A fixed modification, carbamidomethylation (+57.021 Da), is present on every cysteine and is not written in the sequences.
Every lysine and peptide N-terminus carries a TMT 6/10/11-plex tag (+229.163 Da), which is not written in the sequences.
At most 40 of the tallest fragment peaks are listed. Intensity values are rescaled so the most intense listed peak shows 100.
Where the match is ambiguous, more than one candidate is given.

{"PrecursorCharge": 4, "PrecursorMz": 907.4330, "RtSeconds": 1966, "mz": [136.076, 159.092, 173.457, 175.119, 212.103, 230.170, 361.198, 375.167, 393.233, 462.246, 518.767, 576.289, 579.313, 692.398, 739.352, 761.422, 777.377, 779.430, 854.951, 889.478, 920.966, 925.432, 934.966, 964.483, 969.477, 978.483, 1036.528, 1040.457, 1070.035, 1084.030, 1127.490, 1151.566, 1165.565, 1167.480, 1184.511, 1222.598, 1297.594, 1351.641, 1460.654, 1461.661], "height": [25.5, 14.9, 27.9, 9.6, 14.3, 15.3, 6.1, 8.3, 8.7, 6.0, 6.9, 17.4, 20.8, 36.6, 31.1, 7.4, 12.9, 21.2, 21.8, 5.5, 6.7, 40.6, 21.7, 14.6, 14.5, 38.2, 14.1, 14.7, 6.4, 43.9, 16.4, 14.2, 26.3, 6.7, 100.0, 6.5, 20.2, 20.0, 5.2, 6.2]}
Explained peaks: 175.119 (y1); 361.198 (y2); 462.246 (y3); 576.289 (y4); 739.352 (y5); 925.432 (y6); 1040.457 (y7); 1127.490 (y8); 1184.511 (y9); 1297.594 (y10); 1460.654 (y11); 393.233 (b1); 579.313 (b2); 692.398 (b3); 779.430 (b4); 1036.528 (b6); 1165.565 (b7); 1351.641 (b9); 854.951 (b10 2+); 934.966 (b11 2+); 978.483 (b12 2+); 1084.030 (b14 2+); 1167.480 (y9-NH3); 761.422 (b4-H2O); 889.478 (b5-H2O); 969.477 (b12-H2O 2+); 212.103 (int. PN); 375.167 (int. PNY); 136.076 (immonium Y); 159.092 (immonium W); 230.170 (whole tag); 1461.661 (y11 isotope)
Peptide call: YWLSQEEADKCSPNYLGSDWYNTWR
Conf.: 99%
Alternatives: none
Precursor error: +1.4 ppm
Matched intensity: 87%
Bond coverage: 21 of 24
Protein match: Sperm microtubule inner protein 6 (SPMIP6, Q8NCR6)
Location: 87-111
Observed mass: 3625.703 Da

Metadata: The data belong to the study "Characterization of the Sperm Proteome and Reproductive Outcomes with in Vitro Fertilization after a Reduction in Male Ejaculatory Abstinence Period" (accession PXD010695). Derived from Homo sapiens. The sample: material: sperm from semen; clinical group: normal. Peptides were produced with trypsin as the protease. Mass spectrometer: Orbitrap Fusion. Fragmentation method: HCD.